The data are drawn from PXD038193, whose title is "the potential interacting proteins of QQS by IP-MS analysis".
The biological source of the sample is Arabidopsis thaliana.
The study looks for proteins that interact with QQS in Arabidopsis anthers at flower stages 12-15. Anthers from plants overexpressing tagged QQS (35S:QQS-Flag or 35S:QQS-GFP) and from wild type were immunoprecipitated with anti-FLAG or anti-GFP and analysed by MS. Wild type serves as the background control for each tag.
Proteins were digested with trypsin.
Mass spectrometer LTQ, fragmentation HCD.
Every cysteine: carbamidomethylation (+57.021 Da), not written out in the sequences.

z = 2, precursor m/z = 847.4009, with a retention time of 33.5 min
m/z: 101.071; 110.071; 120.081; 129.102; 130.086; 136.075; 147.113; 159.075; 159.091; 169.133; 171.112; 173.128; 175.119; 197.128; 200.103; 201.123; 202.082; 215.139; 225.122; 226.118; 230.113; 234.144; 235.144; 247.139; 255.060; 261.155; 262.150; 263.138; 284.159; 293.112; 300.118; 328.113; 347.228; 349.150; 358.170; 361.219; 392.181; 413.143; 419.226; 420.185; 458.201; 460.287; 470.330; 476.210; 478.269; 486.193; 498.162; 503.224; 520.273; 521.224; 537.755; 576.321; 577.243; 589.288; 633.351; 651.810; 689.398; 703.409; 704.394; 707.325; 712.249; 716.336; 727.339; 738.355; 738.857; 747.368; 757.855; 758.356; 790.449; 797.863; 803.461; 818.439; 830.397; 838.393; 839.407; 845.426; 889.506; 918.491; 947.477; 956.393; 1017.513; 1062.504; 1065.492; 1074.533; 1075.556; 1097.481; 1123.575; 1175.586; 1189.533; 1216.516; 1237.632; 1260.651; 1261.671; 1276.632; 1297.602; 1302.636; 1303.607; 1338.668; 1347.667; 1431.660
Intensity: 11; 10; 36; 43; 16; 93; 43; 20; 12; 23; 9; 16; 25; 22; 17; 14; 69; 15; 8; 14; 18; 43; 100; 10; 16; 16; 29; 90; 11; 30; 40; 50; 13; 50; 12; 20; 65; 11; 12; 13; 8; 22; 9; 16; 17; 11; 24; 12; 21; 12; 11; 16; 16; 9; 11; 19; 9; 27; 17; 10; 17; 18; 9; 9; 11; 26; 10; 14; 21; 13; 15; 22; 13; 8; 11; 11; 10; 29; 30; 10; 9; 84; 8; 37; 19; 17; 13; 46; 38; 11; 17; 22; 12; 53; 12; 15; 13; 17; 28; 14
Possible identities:
- VYEIDGGDHMVMLSK [0.99]
PTMs: none | Chemical formula: C73H116N18O24S2 | Calculated mass: 1692.7851 Da | Precursor error: +1.2 ppm | Intensity explained: 30% | Bonds covered: 9 of 14 | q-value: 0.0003 | Observed mass: 1692.787 Da | Residues whose order the peaks leave open: G6-V11
Fragment assignments: [(110.07, "Imm-H"), (129.10, "y1-H2O"), (130.09, "y1-NH3"), (136.08, "Imm-Y"), (147.11, "y1"), (234.14, "y2"), (235.14, "a2"), (263.14, "b2"), (347.23, "y3"), (392.18, "b3"), (478.27, "y4"), (521.22, "int YEID"), (537.76, "y10^2+"), (651.81, "y12^2+"), (707.33, "y13-H2O^2+"), (716.34, "y13^2+"), (797.86, "y14^2+"), (838.39, "precursor-H2O^2+"), (1189.53, "y11"), (1216.52, "b11"), (1431.66, "y13")]